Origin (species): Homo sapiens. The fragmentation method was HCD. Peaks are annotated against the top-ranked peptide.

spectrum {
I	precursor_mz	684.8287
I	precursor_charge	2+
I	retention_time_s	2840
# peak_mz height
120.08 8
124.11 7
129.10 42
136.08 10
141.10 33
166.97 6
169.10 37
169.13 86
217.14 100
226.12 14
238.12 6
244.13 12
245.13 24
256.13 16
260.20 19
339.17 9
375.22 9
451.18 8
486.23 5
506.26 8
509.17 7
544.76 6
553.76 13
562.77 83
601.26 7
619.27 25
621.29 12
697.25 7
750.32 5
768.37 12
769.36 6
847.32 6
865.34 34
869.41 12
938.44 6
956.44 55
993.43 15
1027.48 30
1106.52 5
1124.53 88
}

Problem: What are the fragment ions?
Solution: y2+ = 260.20; y3+ = 375.22; y4+ = 506.26; y5+ = 621.29; y7+ = 869.41; y8+ = 956.44; y9+ = 1027.48; y10+ = 1124.53; y10++ = 562.77; b2+ = 245.13; y8-H2O+ = 938.44; y10-H2O+ = 1106.52; y10-H2O++ = 553.76; a2+ = 217.14; int PA-CO = 141.10; int PA = 169.10; int PAS-H2O = 238.12; int DK = 244.13; int PAS = 256.13; int STFD = 451.18; int FDMD = 509.17; int PASTFD = 619.27; immonium F = 120.08

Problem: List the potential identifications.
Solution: IMPASTFDMDKL 99%

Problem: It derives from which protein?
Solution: Carnosine N-methyltransferase (CARNMT1, Q8N4J0), residues 147 to 158.

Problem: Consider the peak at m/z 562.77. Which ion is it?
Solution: m/z 562.77 = y10++; the last 10 residues (PASTFDMDKL), charge 2+.

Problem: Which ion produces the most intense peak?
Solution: The peak at m/z 217.14 is a2+: the first 2 residues (IM), charge 1+, minus CO.